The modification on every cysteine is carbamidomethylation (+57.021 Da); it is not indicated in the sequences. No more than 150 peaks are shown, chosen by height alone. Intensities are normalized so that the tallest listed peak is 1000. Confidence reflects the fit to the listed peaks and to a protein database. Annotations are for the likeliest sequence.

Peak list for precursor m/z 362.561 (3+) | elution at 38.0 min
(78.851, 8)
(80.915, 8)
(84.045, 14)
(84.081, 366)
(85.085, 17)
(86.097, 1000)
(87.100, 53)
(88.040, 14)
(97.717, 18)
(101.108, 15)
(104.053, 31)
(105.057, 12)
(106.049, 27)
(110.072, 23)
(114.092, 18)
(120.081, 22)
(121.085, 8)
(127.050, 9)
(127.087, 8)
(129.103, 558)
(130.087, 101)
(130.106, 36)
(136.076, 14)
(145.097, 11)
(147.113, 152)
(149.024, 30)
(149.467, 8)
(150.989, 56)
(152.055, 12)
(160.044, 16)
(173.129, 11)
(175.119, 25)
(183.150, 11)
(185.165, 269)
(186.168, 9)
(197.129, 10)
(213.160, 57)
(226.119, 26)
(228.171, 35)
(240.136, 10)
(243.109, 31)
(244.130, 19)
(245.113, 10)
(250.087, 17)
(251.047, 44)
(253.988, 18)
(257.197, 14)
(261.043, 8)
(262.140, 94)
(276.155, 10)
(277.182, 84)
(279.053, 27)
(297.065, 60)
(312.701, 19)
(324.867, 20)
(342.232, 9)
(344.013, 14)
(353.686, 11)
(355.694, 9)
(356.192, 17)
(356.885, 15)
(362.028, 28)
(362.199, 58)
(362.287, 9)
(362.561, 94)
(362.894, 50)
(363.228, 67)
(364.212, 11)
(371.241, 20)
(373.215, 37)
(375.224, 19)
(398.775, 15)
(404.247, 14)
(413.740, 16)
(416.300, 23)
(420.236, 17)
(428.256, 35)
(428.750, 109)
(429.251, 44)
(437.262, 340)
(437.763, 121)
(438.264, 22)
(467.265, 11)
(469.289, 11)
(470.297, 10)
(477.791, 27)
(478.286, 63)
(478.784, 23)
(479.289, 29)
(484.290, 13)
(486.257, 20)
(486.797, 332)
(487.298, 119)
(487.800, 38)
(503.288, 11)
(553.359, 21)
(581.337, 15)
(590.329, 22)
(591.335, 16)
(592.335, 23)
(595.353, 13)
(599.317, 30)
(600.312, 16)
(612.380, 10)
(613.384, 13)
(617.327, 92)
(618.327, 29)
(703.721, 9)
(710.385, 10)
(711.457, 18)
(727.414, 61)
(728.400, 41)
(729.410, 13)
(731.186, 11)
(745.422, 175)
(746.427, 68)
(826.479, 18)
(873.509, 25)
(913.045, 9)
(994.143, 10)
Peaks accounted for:
- 147.113: y1 +K
- 262.140: y2 +D
- 375.224: y3 +I
- 503.288: y4 +Q
- 617.327: y5 +N
- 745.422: y6 +K
- 373.215: y6++
- 873.509: y7 +K
- 437.262: y7++
- 486.797: y8++ +V
- 324.867: y8+++
- 213.160: b2 +IV
- 711.457: b6
- 129.103: y1-H2O
- 130.087: y1-NH3
- 244.130: y2-H2O
- 245.113: y2-NH3
- 486.257: y4-NH3
- 599.317: y5-H2O
- 727.414: y6-H2O
- 728.400: y6-NH3
- 364.212: y6-H2O++
- 428.256: y7-H2O++
- 428.750: y7-NH3++
- 477.791: y8-H2O++
- 478.286: y8-NH3++
- 185.165: a2
- 356.885: precursor-NH3+++
- 362.561: precursor+++
- 228.171: internal VK
- 243.109: internal NQ
- 257.197: internal KK
- 356.192: internal NQI
- 371.241: internal KKN
- 484.290: internal KNQI
- 84.045: imm Q-NH3
- 84.081: imm K-NH3
- 86.097: imm L/I
- 88.040: imm D
- 101.108: imm K
- 85.085: imm K-NH3 iso1
- 87.100: imm L/I iso1
- 130.106: y1-H2O iso1
- 186.168: a2 iso1
- 362.894: precursor+++ iso1
- 363.228: precursor+++ iso2
- 429.251: y7-NH3++ iso1
- 437.763: y7++ iso1
- 438.264: y7++ iso2
- 478.784: y8-NH3++ iso1
- 487.298: y8++ iso1
- 487.800: y8++ iso2
- 618.327: y5 iso1
- 729.410: y6-NH3 iso1
- 746.427: y6 iso1
Peptide: IVKKNQIDK - 0.99
Molecular formula: C48H88N14O14
Monoisotopic mass: 1084.6604 Da
Explained intensity: 81%
Cleavages seen: 8 of 8
Measured neutral mass: 1084.661 Da

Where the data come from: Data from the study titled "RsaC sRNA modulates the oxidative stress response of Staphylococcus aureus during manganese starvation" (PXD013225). Organism of origin: Staphylococcus aureus. Recorded for this sample: material: cytoplasmic proteins; method: label-free nanoLC-MS/MS. The protease used was trypsin.